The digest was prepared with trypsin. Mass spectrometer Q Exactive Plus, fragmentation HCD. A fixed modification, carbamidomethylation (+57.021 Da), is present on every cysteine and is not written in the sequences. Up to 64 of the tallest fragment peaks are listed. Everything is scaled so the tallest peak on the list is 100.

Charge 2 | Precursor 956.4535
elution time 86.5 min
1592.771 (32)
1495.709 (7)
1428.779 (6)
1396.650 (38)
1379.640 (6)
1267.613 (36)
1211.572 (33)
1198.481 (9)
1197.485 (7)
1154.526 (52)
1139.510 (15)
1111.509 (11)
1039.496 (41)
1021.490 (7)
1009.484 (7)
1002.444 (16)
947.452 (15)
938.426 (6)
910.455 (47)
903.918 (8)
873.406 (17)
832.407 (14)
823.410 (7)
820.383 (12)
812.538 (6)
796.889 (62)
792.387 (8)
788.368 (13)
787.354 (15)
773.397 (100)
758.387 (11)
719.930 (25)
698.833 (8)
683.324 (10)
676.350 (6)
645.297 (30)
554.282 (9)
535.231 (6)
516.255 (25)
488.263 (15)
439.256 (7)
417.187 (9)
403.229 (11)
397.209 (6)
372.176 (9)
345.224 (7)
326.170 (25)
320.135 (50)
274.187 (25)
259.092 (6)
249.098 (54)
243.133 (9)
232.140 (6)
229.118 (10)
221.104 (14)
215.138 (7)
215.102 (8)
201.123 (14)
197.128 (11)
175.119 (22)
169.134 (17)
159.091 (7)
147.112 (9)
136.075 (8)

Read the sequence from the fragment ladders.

Precursor (2+) at m/z 956.4535: neutral mass 1910.892 Da.

y series, C-terminal end first, starting from the mass of water plus a proton (19.018):
y1 175.119: +156.101 = R
y2 274.187: +99.068 = V
y3 403.229: +129.042 = E
y5 676.350: +273.121 = a gap (could be C(+57.02) + L/I, or S + W, in either order)
y6 773.397: +97.047 = P
y7 910.455: +137.058 = H
y8 1039.496: +129.041 = E
y9 1154.526: +115.030 = D
y10 1267.613: +113.087 = L/I
y11 1396.650: +129.037 = E
y12 1495.709: +99.059 = V
y13 1592.771: +97.062 = P
The last y ion falls 319.13 short of MH+, which corresponds to a gap that this step does not resolve

Starting from a proton (1.007), the b series reads from the N-terminus:
b2 249.098: +248.091 = a gap (could be M(+15.99) + T, in either order)
b3 320.135: +71.037 = A
b4 417.187: +97.052 = P
b5 516.255: +99.068 = V
b6 645.297: +129.042 = E
b7 758.387: +113.090 = L/I
b8 873.406: +115.019 = D
b9 1002.444: +129.038 = E
b10 1139.510: +137.066 = H

These steps get as far as <gap 248.091>APVELDEHP<gap 273.121>EVR, leaving the gaps open. L = Leu or Ile.

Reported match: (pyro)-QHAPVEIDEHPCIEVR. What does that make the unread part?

(pyro)-QH accounts for the 248.091 gap (calc. 248.091).
C(cam)I accounts for the 273.121 gap (calc. 273.115).
Total: 1910.894 Da calculated, 1910.892 Da from the precursor.

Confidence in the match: firm
Annotated peaks: 169.134 (int PV-CO), 175.119 (y_1), 197.128 (int PV), 201.123 (int VE-CO), 215.138 (int EI-CO), 221.104 (a_2), 229.118 (int VE), 243.133 (int EI), 249.098 (b_2), 274.187 (y_2), 320.135 (b_3), 326.170 (int PVE), 397.209 (int APVE), 403.229 (y_3), 417.187 (b_4), 439.256 (int PVEI), 488.263 (a_5), 516.255 (b_5), 554.282 (int PVEID), 645.297 (b_6), 676.350 (y_5), 683.324 (int PVEIDE), 698.833 (y_11^2), 758.387 (b_7), 773.397 (y_6), 788.368 (y_13-NH3^2), 796.889 (y_13^2), 823.410 (y_14-H2O^2), 832.407 (y_14^2), 873.406 (b_8), 910.455 (y_7), 947.452 (precursor-H2O^2), 1002.444 (b_9), 1021.490 (y_8-H2O), 1039.496 (y_8), 1111.509 (a_10), 1139.510 (b_10), 1154.526 (y_9), 1267.613 (y_10), 1396.650 (y_11), 1495.709 (y_12), 1592.771 (y_13)